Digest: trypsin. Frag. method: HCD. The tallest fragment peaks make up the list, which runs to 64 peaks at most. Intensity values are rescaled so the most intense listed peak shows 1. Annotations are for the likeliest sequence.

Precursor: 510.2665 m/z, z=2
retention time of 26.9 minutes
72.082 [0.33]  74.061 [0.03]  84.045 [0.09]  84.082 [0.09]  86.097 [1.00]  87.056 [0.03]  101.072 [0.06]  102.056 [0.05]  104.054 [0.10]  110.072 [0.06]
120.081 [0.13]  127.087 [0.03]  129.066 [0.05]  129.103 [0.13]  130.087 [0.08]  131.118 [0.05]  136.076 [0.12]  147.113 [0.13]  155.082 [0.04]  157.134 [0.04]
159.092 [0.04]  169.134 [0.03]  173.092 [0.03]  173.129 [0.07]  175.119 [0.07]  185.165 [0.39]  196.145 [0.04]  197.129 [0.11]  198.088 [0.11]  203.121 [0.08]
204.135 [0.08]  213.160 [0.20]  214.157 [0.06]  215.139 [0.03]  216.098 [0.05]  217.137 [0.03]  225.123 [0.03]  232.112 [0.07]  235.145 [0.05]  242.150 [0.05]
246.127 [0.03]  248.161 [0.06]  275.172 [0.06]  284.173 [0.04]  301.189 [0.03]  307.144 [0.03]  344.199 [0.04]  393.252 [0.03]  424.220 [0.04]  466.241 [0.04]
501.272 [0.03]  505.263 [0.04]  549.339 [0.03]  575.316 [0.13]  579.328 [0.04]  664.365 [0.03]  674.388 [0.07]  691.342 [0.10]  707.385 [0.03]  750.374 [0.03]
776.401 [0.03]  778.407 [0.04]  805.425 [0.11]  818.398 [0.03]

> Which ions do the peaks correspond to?
y1 (147.113), y2 (204.135), y3 (275.172), y5 (505.263), y6 (691.342), b3 (216.098), y1-H2O (129.103), y1-NH3 (130.087), b3-H2O (198.088), imm(T) (74.061), imm(E-H2O) (84.045), imm(K-NH3) (84.082), imm(L/I) (86.097), imm(E) (102.056), imm(W) (159.092)

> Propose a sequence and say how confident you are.
GSAIWTEAGK
Reliability: 0.90

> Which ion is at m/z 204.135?
m/z 204.135 = y2; the last 2 residues (GK), charge 1+.

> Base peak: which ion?
The ion imm(L/I) gives the peak at m/z 86.097; it corresponds to the immonium ion of leucine or isoleucine.